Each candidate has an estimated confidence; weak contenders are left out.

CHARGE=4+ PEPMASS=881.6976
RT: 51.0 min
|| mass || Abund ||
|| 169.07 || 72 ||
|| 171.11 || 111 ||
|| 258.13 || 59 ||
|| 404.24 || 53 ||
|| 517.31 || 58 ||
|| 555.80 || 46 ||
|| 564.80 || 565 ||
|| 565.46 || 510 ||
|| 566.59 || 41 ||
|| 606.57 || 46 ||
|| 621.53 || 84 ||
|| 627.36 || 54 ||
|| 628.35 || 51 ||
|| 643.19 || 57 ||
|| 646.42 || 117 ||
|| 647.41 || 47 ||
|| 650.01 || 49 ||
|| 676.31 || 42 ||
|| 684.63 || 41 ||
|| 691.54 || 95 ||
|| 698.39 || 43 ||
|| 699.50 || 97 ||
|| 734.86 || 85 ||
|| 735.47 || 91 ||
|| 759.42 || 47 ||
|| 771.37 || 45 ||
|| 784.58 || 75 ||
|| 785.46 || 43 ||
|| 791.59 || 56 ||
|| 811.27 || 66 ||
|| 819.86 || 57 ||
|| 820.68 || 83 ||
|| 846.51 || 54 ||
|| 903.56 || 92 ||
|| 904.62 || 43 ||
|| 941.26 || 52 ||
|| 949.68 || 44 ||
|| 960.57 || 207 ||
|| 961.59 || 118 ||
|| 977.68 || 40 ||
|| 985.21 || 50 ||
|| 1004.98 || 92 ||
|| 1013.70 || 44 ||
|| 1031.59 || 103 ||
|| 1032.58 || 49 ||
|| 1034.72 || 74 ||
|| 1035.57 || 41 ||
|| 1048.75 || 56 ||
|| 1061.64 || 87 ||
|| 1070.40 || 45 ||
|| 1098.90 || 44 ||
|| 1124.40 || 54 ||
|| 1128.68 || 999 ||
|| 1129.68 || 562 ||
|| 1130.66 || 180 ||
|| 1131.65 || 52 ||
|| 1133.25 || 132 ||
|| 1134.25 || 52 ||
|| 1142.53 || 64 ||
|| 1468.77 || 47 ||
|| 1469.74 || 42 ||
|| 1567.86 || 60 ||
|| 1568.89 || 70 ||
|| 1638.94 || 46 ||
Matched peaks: 404.24 is y(3) +QTR | 517.31 is y(4) +I | 646.42 is y(5) +E | 759.42 is y(6) +I | 846.51 is y(7) +S | 903.56 is y(8) +G | 960.57 is y(9) +G | 1031.59 is y(10) +A | 1128.68 is y(11) +P | 564.80 is y(11)^2 | 621.53 is y(12)^2 +L | 171.11 is b(2) +AV | 1468.77 is b(14) | 734.86 is b(14)^2 | 1567.86 is b(15) +V | 784.58 is b(15)^2 | 1638.94 is b(16) +A | 1034.72 is b(20)^2 | 1133.25 is b(23)-H2O^2 | 647.41 is y(5) M+1 | 904.62 is y(8) M+1 | 961.59 is y(9) M+1 | 1032.58 is y(10) M+1 | 1129.68 is y(11) M+1 | 1469.74 is b(14) M+1 | 1568.89 is b(15) M+1
Assignment: AVSPAVTNADHYLEVALNSDAGSLPAGGSIEIQTR (confidence 99%)
Explained intensity: 59%; Cleavages seen: 15 of 34; Protein match: Cellulosome anchoring protein cohesin region (Ccel_0728, B8I7V0); Residues: 110-144; Taxon: Ruminiclostridium cellulolyticum; Precursor neutral mass: 3522.761 Da

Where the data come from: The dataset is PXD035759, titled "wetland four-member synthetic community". Recorded for this sample: organism: Ruminiclostridium cellulolyticum + Desulfovibrio vulgaris + Methanospirillum hungatei + Methanosaeta concilii; strain: H10 + Hildenborough + JF-1 + GP6; material: cells (quad-culture cell pellet); medium: modified VM medium with 10 g/L cellulose. Proteins were digested with trypsin. Instrument: LTQ Orbitrap Elite (fragmentation by HCD). Fragment masses are of low resolution, good to about 0.5 m/z.